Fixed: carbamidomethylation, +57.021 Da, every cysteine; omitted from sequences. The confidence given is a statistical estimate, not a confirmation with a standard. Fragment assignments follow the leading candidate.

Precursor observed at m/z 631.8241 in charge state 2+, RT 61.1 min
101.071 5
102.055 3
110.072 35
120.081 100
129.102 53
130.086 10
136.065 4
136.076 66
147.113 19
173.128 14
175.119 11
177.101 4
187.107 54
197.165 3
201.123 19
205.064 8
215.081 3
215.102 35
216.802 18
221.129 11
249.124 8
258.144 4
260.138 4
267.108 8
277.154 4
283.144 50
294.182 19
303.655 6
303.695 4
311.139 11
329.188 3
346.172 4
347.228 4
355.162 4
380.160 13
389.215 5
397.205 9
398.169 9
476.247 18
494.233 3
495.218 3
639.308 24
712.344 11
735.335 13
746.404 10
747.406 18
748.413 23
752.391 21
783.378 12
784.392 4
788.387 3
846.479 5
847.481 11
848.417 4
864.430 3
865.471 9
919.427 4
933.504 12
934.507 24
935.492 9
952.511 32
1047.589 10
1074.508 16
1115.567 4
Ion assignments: 101.071 -> imm. Q, 120.081 -> imm. F, 129.102 -> y1-H2O, 130.086 -> y1-NH3, 136.076 -> imm. Y, 147.113 -> y1, 173.128 -> SL-CO internal, 201.123 -> SL internal, 258.144 -> y2-NH3, 277.154 -> LY internal, 283.144 -> a2, 311.139 -> b2, 380.160 -> b3-H2O, 389.215 -> y3, 398.169 -> b3, 476.247 -> y4, 639.308 -> y5, 752.391 -> y6, 865.471 -> y7, 934.507 -> y8-H2O, 935.492 -> y8-NH3, 952.511 -> y8, 1115.567 -> y9
Possible identities:
* FYSLLYSNQK - firm, 99%
Calculated mass: 1261.6343 Da; Error: -0.5 ppm; Cleavages seen: 8 of 9; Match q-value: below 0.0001; Protein: Glucose-1-phosphate adenylyltransferase subunit GlgD (glgD, A0AAX1K3I5); Residues: 261-270; Organism: Streptococcus mutans; Order not fixed by the main ion series: N8-Q9

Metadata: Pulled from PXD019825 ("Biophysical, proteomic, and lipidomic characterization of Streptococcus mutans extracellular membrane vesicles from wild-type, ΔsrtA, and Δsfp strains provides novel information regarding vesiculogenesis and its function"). Organism: Streptococcus mutans serotype C. Experimental condition: material: cytoplasmic membrane; medium: Terleckyj defined medium; genotype: wild type. Digestion protease: trypsin. The instrument used was Q Exactive HF.